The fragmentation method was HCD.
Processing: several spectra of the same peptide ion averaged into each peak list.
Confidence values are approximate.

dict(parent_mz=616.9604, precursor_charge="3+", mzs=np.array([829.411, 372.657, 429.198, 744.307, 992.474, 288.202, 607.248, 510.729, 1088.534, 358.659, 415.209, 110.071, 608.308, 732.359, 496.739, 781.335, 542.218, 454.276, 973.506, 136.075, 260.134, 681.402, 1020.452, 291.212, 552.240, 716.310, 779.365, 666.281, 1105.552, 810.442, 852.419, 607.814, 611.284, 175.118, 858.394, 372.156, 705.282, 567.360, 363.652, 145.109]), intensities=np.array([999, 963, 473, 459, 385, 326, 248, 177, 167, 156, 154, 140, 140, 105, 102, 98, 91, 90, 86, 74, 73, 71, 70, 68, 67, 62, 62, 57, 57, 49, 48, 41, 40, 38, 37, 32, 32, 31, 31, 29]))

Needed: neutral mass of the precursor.
The m/z less the proton mass (1.00728), all multiplied by 3, is 1847.859 Da.

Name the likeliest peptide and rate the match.
[iTRAQ4plex]-EMSDHIYPSQNDIR
Assignment confidence: 0.99

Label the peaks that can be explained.
110.071 (imm(H)), 136.075 (imm(Y)), 145.109 (tag ion), 175.118 (y1), 288.202 (y2), 363.652 (b5-H2O++), 372.657 (b5++), 415.209 (y7++), 429.198 (b6++), 496.739 (y8++), 510.729 (b7++), 542.218 (int(PSQND)), 607.248 (b4), 611.284 (p-NH3+++), 716.310 (a5), 732.359 (y6), 744.307 (b5), 781.335 (b12++), 829.411 (y7), 992.474 (y8), 1020.452 (b7), 1088.534 (y9-NH3), 1105.552 (y9)

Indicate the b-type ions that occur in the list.
b4, b5, b6, b7 and b12.

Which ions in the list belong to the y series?
y1, y2, y6, y7, y8 and y9.

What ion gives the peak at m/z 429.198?
Ion: b6++. m/z: 429.198. Corresponds to the first 6 residues (EMSDHI), charge 2+.